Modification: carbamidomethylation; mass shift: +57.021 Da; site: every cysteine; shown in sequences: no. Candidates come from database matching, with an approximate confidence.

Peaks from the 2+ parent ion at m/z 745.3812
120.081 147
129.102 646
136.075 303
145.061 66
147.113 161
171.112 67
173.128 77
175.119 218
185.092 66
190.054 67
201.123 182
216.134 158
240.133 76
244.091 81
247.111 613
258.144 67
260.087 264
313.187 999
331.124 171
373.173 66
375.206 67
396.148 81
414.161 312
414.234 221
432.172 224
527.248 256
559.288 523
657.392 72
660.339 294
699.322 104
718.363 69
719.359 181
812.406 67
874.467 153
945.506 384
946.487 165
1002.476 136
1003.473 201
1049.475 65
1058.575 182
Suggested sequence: SGDATIATLTPSKPM [very strong, 99%]
Monoisotopic mass: 1488.7494 Da; Mass error: -1.0 ppm; Intensity explained: 60%; Bond coverage: 10 of 14; Cleavage: one end was not made by the enzyme; Residues whose order the peaks leave open: S1-G2, T8-L9, P11-S12, P14-M15
Peak assignments:
313.187	int(PSK)
247.111	y2
559.288	y5
945.506	y9
414.161	b5-H2O
660.339	y6
260.087	b3
527.248	b6-H2O
432.172	b5
414.234	int(TPSK)
331.124	b4
216.134	int(SK)
874.467	y8
244.091	int(GDA)
812.406	b9-H2O
375.206	y3
145.061	b2
185.092	int(PS)

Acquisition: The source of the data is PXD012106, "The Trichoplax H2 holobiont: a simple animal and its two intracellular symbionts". The sample comes from Trichoplax sp. H2. Conditions of this sample: material: whole animals. Proteins were cut into peptides with trypsin. Acquisition: HCD on Q Exactive.